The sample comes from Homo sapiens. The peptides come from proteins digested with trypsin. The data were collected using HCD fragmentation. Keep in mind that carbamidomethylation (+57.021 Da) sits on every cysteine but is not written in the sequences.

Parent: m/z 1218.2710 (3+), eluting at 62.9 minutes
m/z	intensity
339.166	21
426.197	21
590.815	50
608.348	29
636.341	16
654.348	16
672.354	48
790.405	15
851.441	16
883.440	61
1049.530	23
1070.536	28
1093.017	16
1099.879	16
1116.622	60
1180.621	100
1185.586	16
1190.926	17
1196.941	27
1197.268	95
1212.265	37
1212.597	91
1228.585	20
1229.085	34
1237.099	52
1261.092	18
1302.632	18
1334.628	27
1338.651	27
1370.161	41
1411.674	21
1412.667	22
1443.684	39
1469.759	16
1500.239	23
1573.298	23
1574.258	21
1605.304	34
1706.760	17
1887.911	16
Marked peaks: y(6) = 672.35 | y(11) = 1180.62 | y(11)^2+ = 590.82 | y(15)^2+ = 790.41 | y(17)^2+ +GE = 883.44 | y(24)^2+ = 1261.09 | y(25)^2+ +F = 1334.63 | y(26)^2+ +A = 1370.16 | y(27)^2+ +F = 1443.68 | y(28)^2+ +L = 1500.24 | y(30)^2+ +PI = 1605.30 | b(6) = 654.35 | b(13) = 1469.76 | b(17) = 1887.91 | b(23)^2+ = 1237.10 | y(11)-64 = 1116.62 | y(17)-64^2+ = 851.44 | y(25)-64^2+ = 1302.63 | y(30)-64^2+ = 1573.30 | b(3)-18 = 339.17 | b(4)-18 = 426.20 | b(6)-18 = 636.34 | b(21)-17^2+ = 1093.02 | b(23)-17^2+ = 1228.59 | precursor-64^3+ = 1196.94 | precursor-18^3+ = 1212.27 | precursor-17^3+ = 1212.60 | precursor-64^3+ isotope = 1197.27 | b(23)-17^2+ isotope = 1229.09
Peptide call: ELNSPILFAFSHLESSDGEAGRDPPAKDVM[+15.9949]PGPR
Assignment confidence: 0.90
Other possibilities: -
Calculated monoisotopic mass: 3651.7628 Da
Precursor error: +7.8 ppm
Matched intensity: 82%
Organism: Homo sapiens
Order taken from the database: E1-S4, P5-I6, S11-L13, E14-D17, G18-E19, A20-D23, P24-D28, V29-R34